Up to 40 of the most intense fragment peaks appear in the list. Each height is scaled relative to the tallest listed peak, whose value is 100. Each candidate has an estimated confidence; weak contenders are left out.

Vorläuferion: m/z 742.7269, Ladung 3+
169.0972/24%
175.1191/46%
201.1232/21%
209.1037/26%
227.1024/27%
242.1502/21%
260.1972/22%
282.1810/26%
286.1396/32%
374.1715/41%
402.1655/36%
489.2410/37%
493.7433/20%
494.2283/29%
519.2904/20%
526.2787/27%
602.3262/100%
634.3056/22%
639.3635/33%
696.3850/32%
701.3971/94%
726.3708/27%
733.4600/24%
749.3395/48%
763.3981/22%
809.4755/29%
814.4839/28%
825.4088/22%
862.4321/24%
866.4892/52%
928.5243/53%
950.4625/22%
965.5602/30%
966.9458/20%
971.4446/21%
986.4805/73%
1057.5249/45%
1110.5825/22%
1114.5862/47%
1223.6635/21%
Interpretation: AHFGLIGLGVM[Oxidation]GENLVLNAER (99%)
Modified residues: oxidation on M11 | Chemical formula: C98H160N28O29S | Precursor error: -1.7 ppm | Cleavages seen: 14 of 20 | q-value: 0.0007 | Order not fixed by the main ion series: A1-H2, F3-L5, G12-E13, N18-E20
Annotation:
- 602.33: y5
- 701.40: y6
- 928.52: y8
- 866.49: b9
- 1114.59: y10
- 175.12: y1
- 489.24: y4
- 639.36: b6
- 696.39: b7
- 965.56: b10
- 809.48: b8
- 814.48: y7
- 526.28: b5
- 209.10: b2
- 763.40: b15++

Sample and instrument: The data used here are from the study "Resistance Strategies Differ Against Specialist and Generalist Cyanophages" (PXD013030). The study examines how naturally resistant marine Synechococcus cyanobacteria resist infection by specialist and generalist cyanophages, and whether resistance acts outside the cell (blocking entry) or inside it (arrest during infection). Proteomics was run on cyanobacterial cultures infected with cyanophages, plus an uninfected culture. The sample: organism: Synechococcus; treatment: cyanophage infection. Proteins were digested with trypsin. Fragment spectra were generated by HCD and measured on Q Exactive.